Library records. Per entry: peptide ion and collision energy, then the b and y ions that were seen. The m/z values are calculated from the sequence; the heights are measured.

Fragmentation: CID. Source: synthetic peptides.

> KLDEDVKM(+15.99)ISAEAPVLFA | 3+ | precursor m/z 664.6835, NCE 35
(237.123 : 3) "y2"; (242.186 : 1) "b2";
(301.145 : 1) "b5++"; (350.207 : 1) "y3";
(357.213 : 1) "b3"; (449.276 : 1) "y4";
(486.256 : 1) "b4"; (488.244 : 1) "b8++";
(544.786 : 1) "b9++"; (546.329 : 2) "y5";
(588.302 : 1) "b10++"; (601.283 : 1) "b5";
(617.366 : 1) "y6"; (688.342 : 2) "b12++";
(696.384 : 1) "y13++"; (700.351 : 1) "b6";
(723.861 : 4) "b13++"; (746.408 : 1) "y7";
(772.387 : 1) "b14++"; (817.445 : 1) "y8";
(821.921 : 17) "b15++"; (828.446 : 1) "b7";
(878.464 : 100) "b16++"; (904.477 : 1) "y9";
(932.474 : 1) "y17++"; (951.998 : 4) "b17++";
(975.482 : 1) "b8"; (1017.562 : 1) "y10";
(1088.566 : 1) "b9"; (1164.597 : 1) "y11";
(1175.598 : 1) "b10"; (1246.635 : 1) "b11";
(1391.760 : 1) "y13"; (1446.714 : 1) "b13";
(1506.787 : 1) "y14"

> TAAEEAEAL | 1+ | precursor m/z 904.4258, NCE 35
(332.182 : 1) "y3"; (373.172 : 1) "b4";
(403.219 : 1) "y4"; (502.214 : 7) "b5";
(532.261 : 3) "y5"; (573.251 : 16) "b6";
(661.304 : 3) "y6"; (702.294 : 47) "b7";
(732.341 : 4) "y7"; (773.331 : 100) "b8"

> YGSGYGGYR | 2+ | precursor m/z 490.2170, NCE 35
(175.119 : 15) "y1"; (221.092 : 36) "b2";
(226.616 : 1) "y4++"; (308.124 : 23) "b3";
(308.148 : 23) "y5++"; (336.659 : 1) "y6++";
(338.182 : 4) "y2"; (365.146 : 10) "b4";
(380.175 : 15) "y7++"; (395.204 : 12) "y3";
(408.685 : 3) "y8++"; (452.225 : 100) "y4";
(528.209 : 29) "b5"; (585.230 : 3) "b6";
(615.289 : 36) "y5"; (642.252 : 2) "b7";
(672.310 : 52) "y6"; (759.342 : 89) "y7";
(805.315 : 14) "b8"; (816.363 : 32) "y8"

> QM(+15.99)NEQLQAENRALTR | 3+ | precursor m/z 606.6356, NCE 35
(175.119 : 1) "y1"; (195.129 : 5) "y3++";
(276.101 : 4) "b2"; (276.167 : 4) "y2";
(308.698 : 2) "y5++"; (365.720 : 38) "y6++";
(389.251 : 3) "y3"; (390.144 : 1) "b3";
(430.241 : 27) "y7++"; (460.288 : 5) "y4";
(465.759 : 100) "y8++"; (519.187 : 4) "b4";
(529.789 : 84) "y9++"; (586.331 : 84) "y10++";
(616.389 : 1) "y5"; (647.245 : 1) "b5";
(650.360 : 67) "y11++"; (679.810 : 1) "b11++";
(714.881 : 34) "y12++"; (715.328 : 34) "b12++";
(730.432 : 1) "y6"; (760.329 : 2) "b6";
(771.870 : 98) "b13++"; (771.903 : 98) "y13++";
(822.394 : 2) "b14++"; (845.420 : 4) "y14++";
(859.474 : 1) "y7"; (888.388 : 1) "b7";
(930.512 : 1) "y8"; (959.425 : 1) "b8";
(1088.468 : 1) "b9"; (1202.511 : 1) "b10"

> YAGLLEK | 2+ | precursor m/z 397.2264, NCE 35
(147.113 : 2) "y1"; (235.108 : 33) "b2";
(276.155 : 1) "y2"; (280.176 : 1) "y5++";
(292.129 : 2) "b3"; (315.695 : 1) "y6++";
(389.239 : 11) "y3"; (405.213 : 1) "b4";
(502.324 : 2) "y4"; (518.297 : 1) "b5";
(559.345 : 100) "y5"; (630.382 : 19) "y6";
(647.340 : 2) "b6"

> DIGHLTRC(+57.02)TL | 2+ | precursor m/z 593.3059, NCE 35
(229.118 : 2) "b2"; (233.150 : 2) "y2";
(286.140 : 1) "b3"; (319.169 : 1) "b6++";
(382.210 : 1) "y6++"; (393.180 : 4) "y3";
(397.219 : 2) "b7++"; (423.199 : 19) "b4";
(450.740 : 40) "y7++"; (477.235 : 15) "b8++";
(479.250 : 100) "y8++"; (527.759 : 64) "b9++";
(535.792 : 95) "y9++"; (536.283 : 95) "b5";
(549.281 : 19) "y4"; (637.330 : 8) "b6";
(650.329 : 56) "y5"; (763.413 : 58) "y6";
(793.432 : 11) "b7"; (900.472 : 5) "y7";
(953.462 : 4) "b8"; (957.493 : 20) "y8";
(1054.510 : 1) "b9"; (1070.578 : 1) "y9"

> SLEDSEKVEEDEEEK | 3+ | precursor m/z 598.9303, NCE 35
(201.123 : 6) "b2"; (203.103 : 1) "y3++";
(267.624 : 1) "y4++"; (276.155 : 1) "y2";
(325.137 : 1) "y5++"; (330.166 : 2) "b3";
(389.659 : 1) "y6++"; (395.185 : 1) "b7++";
(405.198 : 1) "y3"; (444.719 : 1) "b8++";
(445.193 : 2) "b4"; (454.180 : 1) "y7++";
(503.714 : 1) "y8++"; (509.240 : 2) "b9++";
(532.225 : 2) "b5"; (534.241 : 2) "y4";
(567.762 : 3) "y9++"; (573.762 : 2) "b10++";
(631.275 : 1) "b11++"; (632.283 : 2) "y10++";
(649.268 : 2) "y5"; (661.268 : 1) "b6";
(675.799 : 6) "y11++"; (695.796 : 1) "b12++";
(733.312 : 21) "y12++"; (760.318 : 1) "b13++";
(778.310 : 6) "y6"; (789.362 : 11) "b7";
(797.834 : 100) "y13++"; (824.839 : 1) "b14++";
(854.376 : 1) "y14++"; (888.431 : 2) "b8";
(907.353 : 3) "y7"; (1006.421 : 1) "y8";
(1017.474 : 1) "b9"; (1146.516 : 1) "b10"

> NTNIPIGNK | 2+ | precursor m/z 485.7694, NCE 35
(147.113 : 4) "y1"; (216.098 : 22) "b2";
(216.134 : 22) "y4++"; (261.156 : 1) "y2";
(318.177 : 13) "y3"; (321.203 : 1) "y6++";
(330.141 : 20) "b3"; (428.748 : 33) "y8++";
(431.261 : 2) "y4"; (443.225 : 57) "b4";
(528.314 : 100) "y5"; (540.278 : 2) "b5";
(641.398 : 21) "y6"; (653.362 : 5) "b6";
(710.383 : 1) "b7"; (755.441 : 39) "y7";
(824.426 : 8) "b8"; (856.489 : 6) "y8"

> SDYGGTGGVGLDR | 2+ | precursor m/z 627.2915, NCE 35
(175.119 : 1) "y1"; (203.066 : 2) "b2";
(290.146 : 9) "y2"; (337.185 : 1) "y7++";
(366.130 : 8) "b3"; (387.709 : 1) "y8++";
(403.230 : 6) "y3"; (416.220 : 1) "y9++";
(423.151 : 8) "b4"; (444.730 : 1) "y10++";
(460.251 : 55) "y4"; (480.173 : 7) "b5";
(526.262 : 100) "y11++"; (559.320 : 11) "y5";
(581.220 : 17) "b6"; (583.775 : 2) "y12++";
(616.341 : 19) "y6"; (638.242 : 2) "b7";
(673.363 : 59) "y7"; (695.263 : 3) "b8";
(774.410 : 20) "y8"; (794.332 : 18) "b9";
(831.432 : 29) "y9"; (851.353 : 2) "b10";
(888.453 : 52) "y10"; (964.437 : 4) "b11";
(1051.517 : 7) "y11"; (1079.464 : 4) "b12";
(1166.544 : 1) "y12"

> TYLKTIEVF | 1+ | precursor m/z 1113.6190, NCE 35
(378.202 : 2) "b3"; (394.197 : 1) "y3";
(506.297 : 5) "b4"; (507.281 : 1) "y4";
(607.345 : 8) "b5"; (608.329 : 1) "y5";
(720.429 : 15) "b6"; (736.424 : 6) "y6";
(849.472 : 30) "b7"; (849.508 : 30) "y7";
(948.540 : 100) "b8"; (1012.571 : 1) "y8"

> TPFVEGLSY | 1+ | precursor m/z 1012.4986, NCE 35
(346.176 : 7) "b3"; (382.197 : 1) "y3";
(439.219 : 2) "y4"; (445.245 : 17) "b4";
(568.261 : 10) "y5"; (574.287 : 36) "b5";
(631.309 : 21) "b6"; (667.330 : 12) "y6";
(744.393 : 100) "b7"; (814.398 : 11) "y7";
(831.425 : 61) "b8"; (911.451 : 4) "y8"